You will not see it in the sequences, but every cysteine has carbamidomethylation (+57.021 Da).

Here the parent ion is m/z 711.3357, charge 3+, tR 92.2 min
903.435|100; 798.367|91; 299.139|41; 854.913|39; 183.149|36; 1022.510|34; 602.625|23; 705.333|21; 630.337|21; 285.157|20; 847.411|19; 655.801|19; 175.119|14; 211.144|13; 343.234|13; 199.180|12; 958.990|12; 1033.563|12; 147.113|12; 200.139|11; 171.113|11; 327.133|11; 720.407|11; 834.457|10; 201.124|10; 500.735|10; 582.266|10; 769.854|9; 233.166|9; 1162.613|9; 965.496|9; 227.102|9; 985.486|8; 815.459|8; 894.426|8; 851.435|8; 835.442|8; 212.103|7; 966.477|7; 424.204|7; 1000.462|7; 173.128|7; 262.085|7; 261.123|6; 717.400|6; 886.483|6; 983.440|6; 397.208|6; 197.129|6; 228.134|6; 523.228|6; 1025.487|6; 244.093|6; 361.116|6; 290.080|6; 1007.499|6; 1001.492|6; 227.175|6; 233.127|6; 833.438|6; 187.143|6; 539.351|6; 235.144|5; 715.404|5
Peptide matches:
* YYPLGEVFYPGPECERR (99%)
Mods: only the fixed ones; Matched intensity: 57%; Precursor neutral mass: 2130.985 Da; Residues whose order the peaks leave open: P10-R16
Interpreted peaks:
| m/z | ion |
|---|---|
| 175.119 | y1 |
| 1000.462 | y8 |
| 500.735 | y8++ |
| 582.266 | y9++ |
| 655.801 | y10++ |
| 705.333 | y11++ |
| 769.854 | y12++ |
| 798.367 | y13++ |
| 854.913 | y14++ |
| 903.435 | y15++ |
| 602.625 | y15+++ |
| 327.133 | b2 |
| 983.440 | y8-NH3 |
| 894.426 | y15-H2O++ |
| 299.139 | a2 |
| 171.113 | LG internal |
| 183.149 | PL-CO internal |
| 211.144 | PL internal |
| 227.102 | PE internal |
| 233.127 | YP-CO internal |
| 261.123 | YP internal |
| 262.085 | EC-CO internal |
| 290.080 | EC internal |
| 397.208 | PLGE internal |

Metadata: Protein cleavage by trypsin.